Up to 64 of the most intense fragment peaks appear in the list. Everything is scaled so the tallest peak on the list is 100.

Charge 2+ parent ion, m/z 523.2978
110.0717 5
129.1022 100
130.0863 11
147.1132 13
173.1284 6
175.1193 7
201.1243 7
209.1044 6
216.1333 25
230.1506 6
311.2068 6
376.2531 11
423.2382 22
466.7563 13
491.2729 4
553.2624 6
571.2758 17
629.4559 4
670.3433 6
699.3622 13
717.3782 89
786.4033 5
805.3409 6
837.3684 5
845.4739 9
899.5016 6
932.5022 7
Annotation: 147.1132 -> y1, 376.2531 -> y3, 491.2729 -> y4, 717.3782 -> y6, 845.4739 -> y7, 423.2382 -> y7²⁺, 932.5022 -> y8, 466.7563 -> y8²⁺, 201.1243 -> b2, 670.3433 -> b6, 129.1022 -> y1-H2O, 130.0863 -> y1-NH3, 699.3622 -> y6-H2O, 311.2068 -> b3-H2O, 173.1284 -> a2, 216.1333 -> SK internal, 230.1506 -> TK internal, 571.2758 -> PEDTK internal
Suggested sequence: LSKPEDTKK
Assignment confidence: 99%
Modifications: none | Elemental formula: C45H80N12O16 | Explained intensity: 88% | Protein: H1.0 linker histone (LOC118287506, A0A2U9CLR0) | Residues: 93-101 | Species: Scophthalmus maximus | Neutral mass: 1044.581 Da

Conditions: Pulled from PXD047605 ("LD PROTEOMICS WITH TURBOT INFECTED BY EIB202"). Organism: Scophthalmus maximus. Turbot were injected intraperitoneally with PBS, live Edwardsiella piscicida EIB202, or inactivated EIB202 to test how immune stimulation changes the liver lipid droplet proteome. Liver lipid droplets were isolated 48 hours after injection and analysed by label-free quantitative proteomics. The sample: material: liver lipid droplets; time: 48 hours post-injection; treatment: PBS injection (control). Enzyme used for proteolysis: trypsin. Which instrument and fragmentation? Q Exactive HF and HCD.